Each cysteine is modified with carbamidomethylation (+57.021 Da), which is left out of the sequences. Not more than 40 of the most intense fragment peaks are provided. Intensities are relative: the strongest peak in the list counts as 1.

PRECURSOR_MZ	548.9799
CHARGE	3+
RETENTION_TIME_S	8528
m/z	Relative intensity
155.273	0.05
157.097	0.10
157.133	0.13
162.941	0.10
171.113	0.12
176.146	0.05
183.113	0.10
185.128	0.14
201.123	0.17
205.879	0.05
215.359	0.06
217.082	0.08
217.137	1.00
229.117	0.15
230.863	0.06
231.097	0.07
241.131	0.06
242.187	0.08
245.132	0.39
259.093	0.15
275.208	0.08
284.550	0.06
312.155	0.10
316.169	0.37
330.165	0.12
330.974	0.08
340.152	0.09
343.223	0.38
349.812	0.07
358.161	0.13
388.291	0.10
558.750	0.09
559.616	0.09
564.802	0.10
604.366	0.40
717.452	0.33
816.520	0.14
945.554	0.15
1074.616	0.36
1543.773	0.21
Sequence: GVMLAVEEVISELKK - 0.99
Mods: none
Formula: C73H129N17O23S
Theoretical neutral mass: 1643.9168 Da
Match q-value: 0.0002
Fragment annotation:
b2	157.097
y2	275.208
int ISE-H2O	312.155
int MLA	316.169
int ISE	330.165
int VEE-H2O	340.152
int VEE	358.161
y3	388.291
y5	604.366
y6	717.452
y7	816.520
y8	945.554

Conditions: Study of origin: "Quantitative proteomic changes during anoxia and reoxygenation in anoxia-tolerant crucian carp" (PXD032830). Recorded for this sample: organism: Carassius carassius. Protease for the digest: trypsin. Data acquired on Q Exactive.